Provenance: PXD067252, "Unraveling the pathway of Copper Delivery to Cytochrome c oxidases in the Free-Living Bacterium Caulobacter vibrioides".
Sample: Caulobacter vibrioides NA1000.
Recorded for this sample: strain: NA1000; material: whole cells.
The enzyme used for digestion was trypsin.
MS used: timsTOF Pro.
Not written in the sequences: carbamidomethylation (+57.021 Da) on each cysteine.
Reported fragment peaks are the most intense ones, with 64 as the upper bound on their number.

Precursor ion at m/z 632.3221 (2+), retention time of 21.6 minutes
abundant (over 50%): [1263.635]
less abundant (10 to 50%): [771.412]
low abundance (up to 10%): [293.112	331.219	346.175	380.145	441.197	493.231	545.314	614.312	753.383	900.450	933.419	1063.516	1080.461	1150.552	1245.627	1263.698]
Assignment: ISYEPEVDRR
Match probability: 99%
Modifications: none
Chemical formula: C54H86N16O19
Precursor error: +3.3 ppm
Matched intensity: 88%
Cleavages seen: 6 of 9
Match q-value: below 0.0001
Protein: Cold shock protein CspA (cspA, A0A0H3CB60)
Measured neutral mass: 1262.630 Da
Order not fixed by the main ion series: P5-E6, V7-D8
Peaks accounted for:
- 331.22: y2
- 545.31: y4
- 771.41: y6
- 900.45: y7
- 1063.52: y8
- 1150.55: y9
- 493.23: b4
- 933.42: b8
- 346.18: b3-H2O
- 1263.64: precursor